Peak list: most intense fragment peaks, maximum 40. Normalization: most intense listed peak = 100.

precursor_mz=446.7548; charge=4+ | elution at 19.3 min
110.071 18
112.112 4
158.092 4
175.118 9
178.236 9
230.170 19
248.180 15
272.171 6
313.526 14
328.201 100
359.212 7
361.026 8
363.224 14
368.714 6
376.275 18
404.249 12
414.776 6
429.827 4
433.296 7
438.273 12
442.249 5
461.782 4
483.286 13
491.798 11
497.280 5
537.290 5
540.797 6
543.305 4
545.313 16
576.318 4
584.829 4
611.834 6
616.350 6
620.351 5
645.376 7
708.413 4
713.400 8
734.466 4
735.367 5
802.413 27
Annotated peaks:
mz,ion
175.118,y(1) +R
272.171,y(2) +P
363.224,y(6)++
491.798,y(8)++ +TR
328.201,y(8)+++
584.829,y(10)++ +AD
620.351,y(11)++ +A
713.400,y(13)++ +SV
359.212,b(1) +(+229.16)-E
545.313,b(3) +SV
616.350,b(4) +A
802.413,b(6) +AD
158.092,y(1)-NH3
708.413,y(6)-NH3
483.286,y(8)-NH3++
540.797,y(9)-NH3++
576.318,y(10)-NH3++
611.834,y(11)-NH3++
442.249,precursor-H2O++++
230.170,intact tag
Candidate peptides:
1) (+229.16)-ESVAADTRPTVRPR (99%)
Modifications: a TMT 6/10/11-plex tag on the N-terminus
Precursor mass error: -0.1 ppm
Intensity explained: 62%
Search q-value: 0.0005
Protein: NADH dehydrogenase [ubiquinone] iron-sulfur protein 3, mitochondrial (NDUFS3, A0ABI7Y8K6)
Protein positions: 100-113
Stretches of unproven order: S2-V3, A5-D6, T7-R8, P9-R12

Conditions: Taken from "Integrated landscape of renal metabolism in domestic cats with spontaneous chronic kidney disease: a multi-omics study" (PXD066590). Sampled organism(s): Felis catus. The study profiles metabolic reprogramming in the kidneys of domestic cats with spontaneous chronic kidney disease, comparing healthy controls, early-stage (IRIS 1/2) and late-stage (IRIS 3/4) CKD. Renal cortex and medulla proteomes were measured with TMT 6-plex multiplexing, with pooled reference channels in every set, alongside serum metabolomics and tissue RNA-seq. Experimental condition: material: kidney medulla. Enzymatic digestion was performed using trypsin. For these measurements the instrument was Orbitrap Fusion Lumos.